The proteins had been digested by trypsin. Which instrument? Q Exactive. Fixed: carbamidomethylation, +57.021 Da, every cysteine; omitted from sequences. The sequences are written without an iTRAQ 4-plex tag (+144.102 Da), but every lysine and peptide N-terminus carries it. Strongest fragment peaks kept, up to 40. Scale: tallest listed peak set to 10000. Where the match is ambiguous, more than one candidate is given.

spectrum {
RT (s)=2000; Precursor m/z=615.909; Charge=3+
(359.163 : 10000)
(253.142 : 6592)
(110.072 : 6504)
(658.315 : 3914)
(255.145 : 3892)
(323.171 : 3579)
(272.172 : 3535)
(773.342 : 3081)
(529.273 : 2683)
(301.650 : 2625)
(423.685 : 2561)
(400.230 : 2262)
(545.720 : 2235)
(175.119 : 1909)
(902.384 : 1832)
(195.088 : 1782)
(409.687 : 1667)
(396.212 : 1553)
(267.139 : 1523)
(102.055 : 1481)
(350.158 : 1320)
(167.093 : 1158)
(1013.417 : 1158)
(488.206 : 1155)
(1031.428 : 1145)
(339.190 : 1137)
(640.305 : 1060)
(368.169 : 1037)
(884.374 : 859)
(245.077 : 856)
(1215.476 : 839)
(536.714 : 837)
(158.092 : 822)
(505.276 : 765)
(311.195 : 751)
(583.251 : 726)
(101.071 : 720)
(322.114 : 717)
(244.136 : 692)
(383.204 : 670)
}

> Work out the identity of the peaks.
| m/z | ion |
|---|---|
| 175.119 | y1 +R |
| 272.172 | y2 +P |
| 400.230 | y3 +Q |
| 529.273 | y4 +E |
| 658.315 | y5 +E |
| 773.342 | y6 +D |
| 902.384 | y7 +E |
| 1031.428 | y8 +E |
| 339.190 | b2 +GH |
| 396.212 | b3 +G |
| 267.139 | b4(2+) +H |
| 158.092 | y1-17 |
| 255.145 | y2-17 |
| 383.204 | y3-17 |
| 640.305 | y5-18 |
| 884.374 | y7-18 |
| 1013.417 | y8-18 |
| 1215.476 | y10-98 |
| 301.650 | b5-98(2+) |
| 359.163 | b6-98(2+) |
| 423.685 | b7-98(2+) |
| 488.206 | b8-98(2+) |
| 545.720 | b9-98(2+) |
| 311.195 | a2 |
| 583.251 | p-98(3+) |
| 167.093 | internal HG-28 |
| 195.088 | internal HG |
| 245.077 | internal DE |
| 101.071 | immonium Q |
| 102.055 | immonium E |
| 110.072 | immonium H |

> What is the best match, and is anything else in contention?
  GHGHS[Phospho]DEEDEEQPR - 0.99

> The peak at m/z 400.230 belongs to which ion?
m/z 400.230 represents y3, namely the last 3 residues (QPR), charge 1+.

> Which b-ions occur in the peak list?
b2, b3 and b4.

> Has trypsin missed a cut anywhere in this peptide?
None were missed.